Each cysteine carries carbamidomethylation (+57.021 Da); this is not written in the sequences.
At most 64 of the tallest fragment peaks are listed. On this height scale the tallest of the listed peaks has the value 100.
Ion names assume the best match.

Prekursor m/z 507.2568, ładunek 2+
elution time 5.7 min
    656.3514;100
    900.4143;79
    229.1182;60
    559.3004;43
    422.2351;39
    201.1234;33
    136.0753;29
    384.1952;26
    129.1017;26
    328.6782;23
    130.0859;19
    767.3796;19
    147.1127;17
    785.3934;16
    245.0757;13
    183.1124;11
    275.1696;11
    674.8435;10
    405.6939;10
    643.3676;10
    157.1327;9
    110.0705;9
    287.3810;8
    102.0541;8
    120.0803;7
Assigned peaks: y1 at 147.1127, y3 at 275.1696, y4 at 422.2351, y5 at 559.3004, y6 at 656.3514, y6++ at 328.6782, y7 at 785.3934, y8 at 900.4143, b2 at 229.1182, y1-H2O at 129.1017, y1-NH3 at 130.0859, y7-H2O at 767.3796, y7-H2O++ at 384.1952, a2 at 201.1234, internal DE at 245.0757, Imm-E at 102.0541, Imm-H at 110.0705, Imm-F at 120.0803
Best hit: LDEPHFGAK - secure, 99%
Mods: none; Theoretical neutral mass: 1012.4978 Da; Share of listed intensity explained: 86%; Cleavages seen: 7 of 8; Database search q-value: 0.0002; Order taken from the database: G7-A8

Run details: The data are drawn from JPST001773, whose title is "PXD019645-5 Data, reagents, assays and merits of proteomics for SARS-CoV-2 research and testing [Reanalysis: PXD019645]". Peptides were produced with trypsin as the protease. The instrument used was Orbitrap Fusion Lumos.